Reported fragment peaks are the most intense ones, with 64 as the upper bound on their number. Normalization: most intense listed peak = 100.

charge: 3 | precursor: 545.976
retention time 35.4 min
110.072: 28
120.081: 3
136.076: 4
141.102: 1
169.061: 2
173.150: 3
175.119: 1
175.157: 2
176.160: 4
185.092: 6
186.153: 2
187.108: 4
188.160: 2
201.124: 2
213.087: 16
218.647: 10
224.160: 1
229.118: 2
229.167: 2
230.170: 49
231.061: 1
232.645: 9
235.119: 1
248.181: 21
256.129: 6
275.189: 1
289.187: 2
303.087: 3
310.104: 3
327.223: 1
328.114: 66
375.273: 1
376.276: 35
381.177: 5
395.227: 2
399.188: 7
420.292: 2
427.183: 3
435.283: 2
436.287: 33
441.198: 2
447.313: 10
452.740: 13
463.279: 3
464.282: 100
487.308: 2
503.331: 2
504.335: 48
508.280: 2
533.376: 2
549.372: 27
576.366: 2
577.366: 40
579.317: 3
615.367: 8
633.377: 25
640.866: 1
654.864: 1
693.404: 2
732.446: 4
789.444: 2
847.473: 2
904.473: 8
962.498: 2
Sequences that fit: {"(+229.16)-PHIPDDVEGAK(+229.16)": 0.99}
Molecular formula: C67[13C]8H120N16[15N]2O22
Calculated monoisotopic mass: 1634.9034 Da
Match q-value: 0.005
From protein: Thioredoxin reductase (TRXR, P61076)
Position in protein: 272-282
Taxon: Plasmodium falciparum
Order not fixed by the main ion series: none
Fragment matches:
110.072: 28 (immonium H)
120.081: 3 (unknown)
136.076: 4 (unknown)
141.102: 1 (unknown)
169.061: 2 (unknown)
173.150: 3 (unknown)
175.119: 1 (unknown)
175.157: 2 (unknown)
176.160: 4 (unknown)
185.092: 6 (int PD-CO)
186.153: 2 (unknown)
187.108: 4 (unknown)
188.160: 2 (unknown)
201.124: 2 (int VE-CO)
213.087: 16 (int PD)
218.647: 10 (unknown)
224.160: 1 (y2²⁺)
229.118: 2 (int VE)
229.167: 2 (unknown)
230.170: 49 (tag ion)
231.061: 1 (int DD)
232.645: 9 (b2²⁺)
235.119: 1 (unknown)
248.181: 21 (unknown)
256.129: 6 (unknown)
275.189: 1 (unknown)
289.187: 2 (b3²⁺)
303.087: 3 (unknown)
310.104: 3 (unknown)
327.223: 1 (b1)
328.114: 66 (int PDD)
375.273: 1 (unknown)
376.276: 35 (y1)
381.177: 5 (unknown)
395.227: 2 (b5²⁺)
399.188: 7 (unknown)
420.292: 2 (unknown)
427.183: 3 (int PDDV)
435.283: 2 (unknown)
436.287: 33 (a2)
441.198: 2 (int IPDD)
447.313: 10 (y2)
452.740: 13 (b6²⁺)
463.279: 3 (unknown)
464.282: 100 (b2)
487.308: 2 (y3-NH3)
503.331: 2 (unknown)
504.335: 48 (y3)
508.280: 2 (unknown)
533.376: 2 (unknown)
549.372: 27 (a3)
576.366: 2 (unknown)
577.366: 40 (b3)
579.317: 3 (unknown)
615.367: 8 (y4-H2O)
633.377: 25 (y4)
640.866: 1 (unknown)
654.864: 1 (unknown)
693.404: 2 (unknown)
732.446: 4 (y5)
789.444: 2 (b5)
847.473: 2 (y6)
904.473: 8 (b6)
962.498: 2 (y7)

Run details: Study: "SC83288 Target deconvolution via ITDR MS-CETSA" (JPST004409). The sample originates from Plasmodium falciparum. Sample details: run type: fraction series; material: live cells; treatment: SC83288 dose series and vehicle (DMSO); thermal challenge temperature: 37 °C; TMT channels: 10-point SC83288 concentration range and DMSO; fraction: 8. For digestion, trypsin was used. Peptides were fragmented with HCD and the spectra were recorded on Q Exactive.